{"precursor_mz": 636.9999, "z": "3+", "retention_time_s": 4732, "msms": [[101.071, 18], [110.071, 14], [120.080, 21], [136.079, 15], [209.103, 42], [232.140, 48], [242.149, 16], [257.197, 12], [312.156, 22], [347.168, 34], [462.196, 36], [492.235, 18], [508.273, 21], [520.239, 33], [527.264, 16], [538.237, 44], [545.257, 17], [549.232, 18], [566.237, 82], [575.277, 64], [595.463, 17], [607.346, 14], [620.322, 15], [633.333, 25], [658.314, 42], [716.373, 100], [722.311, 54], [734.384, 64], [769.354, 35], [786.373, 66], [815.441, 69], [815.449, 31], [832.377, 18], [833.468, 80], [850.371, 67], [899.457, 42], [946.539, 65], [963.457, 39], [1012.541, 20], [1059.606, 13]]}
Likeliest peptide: AHPDVLTVLLQM[+15.9949]LDDGR
Confidence in the match: confident
Modified residues: oxidation on M12
Molecular formula: C82H137N23O27S
Theoretical neutral mass: 1907.9775 Da
Precursor mass error: +0.2 ppm
Intensity explained: 65%
Bond coverage: 10 of 16
Precursor neutral mass: 1907.978 Da
Assigned peaks: y2 232.140; y3 347.168; y4 462.196; y5 575.277; y6 722.311; y7 850.371; y8 963.457; b2 209.103; b6 633.333; b7 734.384; b9 946.539; b10 1059.606; y6-CH4SO 658.314; y7-CH4SO 786.373; y8-CH4SO 899.457; y9-CH4SO 1012.541; b7-H2O 716.373; b8-H2O 815.441; internal-LQ 242.149; internal-PDV 312.156; imm Q 101.071; imm H 110.071

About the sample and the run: The sample was digested using trypsin.